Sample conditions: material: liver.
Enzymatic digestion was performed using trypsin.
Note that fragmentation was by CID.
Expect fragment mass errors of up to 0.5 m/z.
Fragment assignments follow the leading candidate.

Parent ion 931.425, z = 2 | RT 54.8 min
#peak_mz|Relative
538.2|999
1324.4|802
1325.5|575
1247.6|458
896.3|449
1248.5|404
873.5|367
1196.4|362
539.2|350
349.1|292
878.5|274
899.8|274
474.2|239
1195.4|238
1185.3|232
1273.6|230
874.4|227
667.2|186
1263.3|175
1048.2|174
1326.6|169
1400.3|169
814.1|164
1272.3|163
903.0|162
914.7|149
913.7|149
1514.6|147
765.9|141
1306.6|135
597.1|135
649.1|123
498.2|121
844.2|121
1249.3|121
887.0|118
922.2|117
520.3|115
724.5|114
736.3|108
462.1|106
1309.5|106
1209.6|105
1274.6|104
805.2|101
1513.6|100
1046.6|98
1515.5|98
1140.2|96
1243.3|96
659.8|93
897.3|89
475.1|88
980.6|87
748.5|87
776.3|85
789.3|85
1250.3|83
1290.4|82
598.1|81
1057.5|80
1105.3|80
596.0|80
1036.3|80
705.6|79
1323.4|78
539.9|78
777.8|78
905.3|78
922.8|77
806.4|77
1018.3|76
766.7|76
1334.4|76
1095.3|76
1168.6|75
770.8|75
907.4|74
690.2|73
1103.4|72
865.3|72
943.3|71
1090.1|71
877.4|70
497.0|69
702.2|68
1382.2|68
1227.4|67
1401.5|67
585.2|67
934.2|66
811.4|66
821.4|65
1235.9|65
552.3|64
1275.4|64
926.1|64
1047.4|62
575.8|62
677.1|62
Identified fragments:
538.2 → y4
667.2 → y5 +E
814.1 → y6 +F
1057.5 → y8 +EN
1185.3 → y9 +Q
1272.3 → y10 +S
1400.3 → y11 +Q
1513.6 → y12 +L
821.4 → y13^2+ +Q
349.1 → b2 +[Carbamidomethyl]-YQ
462.1 → b3 +L
677.1 → b5 +QS
805.2 → b6 +Q
934.2 → b7 +E
1048.2 → b8 +N
1195.4 → b9 +F
1324.4 → b10 +E
649.1 → a5 or y5-H2O
922.2 → prec-H2O^2+
539.2 → y4 13C
1325.5 → b10 13C
Proposed peptides:
  [Carbamidomethyl]-YQLQSQENFEPFM[Oxidation]K	90%
Modifications: carbamidomethylation on the N-terminus and oxidation on M13; Calculated monoisotopic mass: 1860.8353 Da; Bonds covered: 10 of 13; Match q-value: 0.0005; Neutral mass: 1860.835 Da